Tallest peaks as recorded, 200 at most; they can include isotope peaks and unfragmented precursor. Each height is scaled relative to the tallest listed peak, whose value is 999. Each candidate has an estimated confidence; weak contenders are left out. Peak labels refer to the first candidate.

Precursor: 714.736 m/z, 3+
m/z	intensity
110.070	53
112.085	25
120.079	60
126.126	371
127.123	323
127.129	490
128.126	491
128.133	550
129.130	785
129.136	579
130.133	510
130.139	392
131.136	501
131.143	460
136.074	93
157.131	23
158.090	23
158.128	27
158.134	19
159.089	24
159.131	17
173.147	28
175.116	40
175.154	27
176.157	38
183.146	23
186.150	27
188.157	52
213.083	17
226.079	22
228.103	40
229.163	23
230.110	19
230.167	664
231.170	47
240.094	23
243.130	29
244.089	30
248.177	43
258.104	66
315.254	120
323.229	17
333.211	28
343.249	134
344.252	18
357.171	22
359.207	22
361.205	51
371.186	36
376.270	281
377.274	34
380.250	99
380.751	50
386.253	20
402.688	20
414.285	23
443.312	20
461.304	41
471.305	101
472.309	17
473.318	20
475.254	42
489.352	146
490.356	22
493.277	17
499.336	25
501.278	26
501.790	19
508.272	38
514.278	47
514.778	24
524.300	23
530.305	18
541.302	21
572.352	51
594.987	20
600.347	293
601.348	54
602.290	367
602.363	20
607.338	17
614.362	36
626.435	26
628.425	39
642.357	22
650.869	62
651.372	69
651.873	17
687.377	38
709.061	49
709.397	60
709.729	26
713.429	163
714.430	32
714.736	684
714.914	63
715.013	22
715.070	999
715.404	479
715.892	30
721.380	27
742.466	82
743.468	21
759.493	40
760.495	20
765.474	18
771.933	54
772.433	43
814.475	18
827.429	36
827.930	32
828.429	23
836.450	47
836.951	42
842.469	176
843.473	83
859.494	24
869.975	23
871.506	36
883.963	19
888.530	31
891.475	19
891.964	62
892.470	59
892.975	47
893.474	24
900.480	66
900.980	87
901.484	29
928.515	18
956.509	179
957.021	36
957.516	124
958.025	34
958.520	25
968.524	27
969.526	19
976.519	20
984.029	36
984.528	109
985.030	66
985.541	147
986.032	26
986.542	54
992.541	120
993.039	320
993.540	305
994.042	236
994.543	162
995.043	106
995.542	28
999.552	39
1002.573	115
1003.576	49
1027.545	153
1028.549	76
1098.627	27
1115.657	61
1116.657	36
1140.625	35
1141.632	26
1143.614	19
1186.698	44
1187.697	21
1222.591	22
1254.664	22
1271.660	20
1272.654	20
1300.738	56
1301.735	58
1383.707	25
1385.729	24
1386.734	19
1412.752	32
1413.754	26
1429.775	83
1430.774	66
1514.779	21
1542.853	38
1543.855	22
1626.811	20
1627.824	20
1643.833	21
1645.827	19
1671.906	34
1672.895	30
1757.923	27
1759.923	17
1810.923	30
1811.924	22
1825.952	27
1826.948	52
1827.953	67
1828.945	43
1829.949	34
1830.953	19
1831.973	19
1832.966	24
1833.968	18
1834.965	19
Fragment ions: 376.270 y(1); 489.352 y(2); 323.229 y(3) 2+; 759.493 y(4); 380.250 y(4) 2+; 888.530 y(5); 1002.573 y(6); 501.790 y(6) 2+; 1115.657 y(7); 1186.698 y(8); 1300.738 y(9); 650.869 y(9) 2+; 1429.775 y(10); 1542.853 y(11); 771.933 y(11) 2+; 1671.906 y(12); 836.450 y(12) 2+; 900.480 y(13) 2+; 343.249 b(1); 471.305 b(2); 600.347 b(3); 842.469 b(5); 956.509 b(6); 1027.545 b(7); 1140.625 b(8); 1254.664 b(9); 1383.707 b(10); 827.429 b(12) 2+; 883.963 b(13) 2+; 628.425 y(3)-NH3; 742.466 y(4)-NH3; 871.506 y(5)-NH3; 985.541 y(6)-NH3; 493.277 y(6)-NH3 2+; 1098.627 y(7)-NH3; 642.357 y(9)-NH3 2+; 1412.752 y(10)-NH3; 891.475 y(13)-H2O 2+; 891.964 y(13)-NH3 2+; 315.254 a(1); 443.312 a(2); 572.352 a(3); 814.475 a(5); 928.515 a(6); 999.552 a(7); 709.061 prec-NH3 3+; 714.736 prec 3+; 226.079 int(EN-H2O); 230.110 int(QE-CO); 240.094 int(QE-H2O); 243.130 int(EI); 244.089 int(EN); 258.104 int(QE); 357.171 int(IEN); 371.186 int(QEI); 112.085 imm. R-NH3; 230.167 whole tag; 126.126 tag reporter; 127.123 tag reporter; 127.129 tag reporter; 128.126 tag reporter; 128.133 tag reporter; 129.130 tag reporter; 129.136 tag reporter; 130.133 tag reporter; 130.139 tag reporter; 131.136 tag reporter; 131.143 tag reporter; 231.170 whole tag 13C; 344.252 b(1) 13C; 377.274 y(1) 13C; 380.751 y(4) 2+ 13C; 472.309 b(2) 13C; 490.356 y(2) 13C; 601.348 b(3) 13C; 651.372 y(9) 2+ 13C; 651.873 y(9) 2+ 13C2; 709.397 prec-NH3 3+ 13C; 709.729 prec-NH3 3+ 13C2; 715.070 prec 3+ 13C; 715.404 prec 3+ 13C2; 743.468 y(4)-NH3 13C; 760.495 y(4) 13C; 772.433 y(11) 2+ 13C; 827.930 b(12) 2+ 13C; 828.429 b(12) 2+ 13C2; 836.951 y(12) 2+ 13C; 843.473 b(5) 13C; 892.470 y(13)-NH3 2+ 13C; 892.975 y(13)-NH3 2+ 13C2; 893.474 y(13)-NH3 2+ 13C3; 900.980 y(13) 2+ 13C; 901.484 y(13) 2+ 13C2; 957.516 b(6) 13C; 958.520 b(6) 13C2; 986.542 y(6)-NH3 13C; 1003.576 y(6) 13C; 1028.549 b(7) 13C; 1116.657 y(7) 13C; 1141.632 b(8) 13C; 1187.697 y(8) 13C; 1301.735 y(9) 13C; 1413.754 y(10)-NH3 13C; 1430.774 y(10) 13C; 1543.855 y(11) 13C; 1672.895 y(12) 13C
Assignment: (+229.16)-LQEIENAINENRIK(+229.16) (confidence 0.99)
Modified residues: a TMT 6/10/11-plex tag on the N-terminus and a TMT 6/10/11-plex tag on K14 | Molecular formula: C87[13C]8H162N24[15N]2O29 | Calculated monoisotopic mass: 2141.2210 Da | Bond coverage: 13 of 13 | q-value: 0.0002 | Source protein: FERM domain-containing protein 4A (Frmd4a, Q8BIE6) | Position in protein: 492-505 | Protein's organism: Mus musculus | Observed mass: 2141.186 Da

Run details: organism=Mus musculus. Recorded for this sample: run type: fraction series; material: striatum; mixed conditions: vehicle + L-dopa and sitagliptin + L-dopa; fraction: fraction 09. Cleavage enzyme: trypsin. The peptide ions were fragmented by HCD; the mass spectrometer was Orbitrap Exploris 240.